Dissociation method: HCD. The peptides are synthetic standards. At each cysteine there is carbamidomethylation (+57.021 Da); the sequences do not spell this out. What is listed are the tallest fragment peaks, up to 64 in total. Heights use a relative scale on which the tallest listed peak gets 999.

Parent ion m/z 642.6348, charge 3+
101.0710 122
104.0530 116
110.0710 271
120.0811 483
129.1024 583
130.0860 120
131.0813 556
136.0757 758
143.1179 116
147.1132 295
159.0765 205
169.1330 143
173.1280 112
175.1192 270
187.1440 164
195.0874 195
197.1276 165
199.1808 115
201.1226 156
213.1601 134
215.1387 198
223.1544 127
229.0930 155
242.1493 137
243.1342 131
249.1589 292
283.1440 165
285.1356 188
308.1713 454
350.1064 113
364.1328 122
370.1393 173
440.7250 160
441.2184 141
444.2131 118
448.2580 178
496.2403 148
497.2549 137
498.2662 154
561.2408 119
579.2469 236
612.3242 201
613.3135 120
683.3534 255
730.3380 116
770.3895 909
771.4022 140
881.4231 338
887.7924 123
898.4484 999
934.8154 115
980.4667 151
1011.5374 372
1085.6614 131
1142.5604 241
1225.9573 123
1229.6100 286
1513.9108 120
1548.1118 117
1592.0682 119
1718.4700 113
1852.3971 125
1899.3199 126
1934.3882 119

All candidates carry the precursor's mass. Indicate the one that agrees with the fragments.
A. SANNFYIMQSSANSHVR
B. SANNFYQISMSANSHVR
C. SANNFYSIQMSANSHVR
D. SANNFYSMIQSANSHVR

Answer: D

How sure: confident
Matched peaks: y8 = 898.4484 | y7 = 770.3895 | imm. Y = 136.0757 | a2 = 131.0813 | imm. F = 120.0811 | y9 = 1011.5374 | y8-17 = 881.4231 | y11 = 1229.6100 | imm. H = 110.0710 | y1 = 175.1192 | y6 = 683.3534 | y10 = 1142.5604 | b2 = 159.0765 | y5 = 612.3242 | b4-17 = 370.1393 | y8-18^2 = 440.7250 | internal NN = 229.0930 | y8-17^2 = 441.2184 | internal IQ = 242.1493 | imm. Q = 101.0710 | imm. M = 104.0530